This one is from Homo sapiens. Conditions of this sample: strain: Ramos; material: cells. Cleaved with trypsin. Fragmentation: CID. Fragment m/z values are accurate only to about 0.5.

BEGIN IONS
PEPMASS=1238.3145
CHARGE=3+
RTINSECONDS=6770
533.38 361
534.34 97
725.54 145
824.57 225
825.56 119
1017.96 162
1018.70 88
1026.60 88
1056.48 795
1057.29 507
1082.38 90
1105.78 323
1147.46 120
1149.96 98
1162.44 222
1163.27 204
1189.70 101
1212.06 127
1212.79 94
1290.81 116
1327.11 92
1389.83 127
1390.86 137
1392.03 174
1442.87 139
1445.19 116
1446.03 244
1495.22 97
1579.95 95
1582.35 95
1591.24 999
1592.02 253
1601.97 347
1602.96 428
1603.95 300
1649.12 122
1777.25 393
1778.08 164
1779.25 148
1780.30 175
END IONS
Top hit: [TMTpro]-IDPTVTMMQVEEK[TMTpro]PDVTYSDVGGC[Carbamidomethyl]K[TMTpro] as its M+1 isotope 40%; alternatively [TMTpro]-IDPTVTMMQ[Deamidated]VEEK[TMTpro]PDVTYSDVGGC[Carbamidomethyl]K[TMTpro] 30%
A deamidated peptide is hard to tell from a heavier isotope of the unmodified one.
Neutral mass: 3711.922 Da (M+1 peak)
Identified fragments for the first candidate: 533.38 [b2]; 534.34 [b2 isotope]; 725.54 [y4]; 824.57 [y5]; 825.56 [y5 isotope]; 1017.96 [y13 2+]; 1026.60 [y7]; 1056.48 [b13 2+]; 1082.38 [y14 2+]; 1162.44 [b15 2+]; 1189.70 [y8]; 1212.06 [b16 2+]; 1290.81 [y9]; 1389.83 [y10]; 1445.19 [b20 2+]; 1601.97 [y12]; 1602.96 [y12 isotope]